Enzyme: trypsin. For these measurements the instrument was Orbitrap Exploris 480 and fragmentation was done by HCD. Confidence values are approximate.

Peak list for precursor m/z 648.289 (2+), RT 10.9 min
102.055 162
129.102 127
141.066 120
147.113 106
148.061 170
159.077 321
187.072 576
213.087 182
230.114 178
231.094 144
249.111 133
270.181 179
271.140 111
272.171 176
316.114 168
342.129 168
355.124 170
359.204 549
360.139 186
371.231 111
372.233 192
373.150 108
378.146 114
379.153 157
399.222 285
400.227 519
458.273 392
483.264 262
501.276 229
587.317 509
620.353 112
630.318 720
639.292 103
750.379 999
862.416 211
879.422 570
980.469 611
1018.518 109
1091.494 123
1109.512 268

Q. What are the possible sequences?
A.
  GEETEYEVSPR, probability 90%

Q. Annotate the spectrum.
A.
imm. E: 102.055
a_2: 159.077
b_2: 187.072
y_2: 272.171
b_3: 316.114
int EET-H2O: 342.129
y_3: 359.204
int EET: 360.139
y_4: 458.273
y_5: 587.317
prec-H2O 2+: 639.292
y_6: 750.379
y_7: 879.422
y_8: 980.469
y_9-H2O: 1091.494
y_9: 1109.512

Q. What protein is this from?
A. S-layer homology domain-containing protein (SAMN02745219_02941, A0A1M6KQ64, Desulfofundulus thermosubterraneus), residues 390 to 400.

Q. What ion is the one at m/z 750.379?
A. The peak at m/z 750.379 belongs to y_6, i.e. the last 6 residues (YEVSPR), charge 1+.

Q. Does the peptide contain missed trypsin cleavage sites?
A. No.

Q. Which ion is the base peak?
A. The ion y_6 gives the peak at m/z 750.379; it corresponds to the last 6 residues (YEVSPR), charge 1+.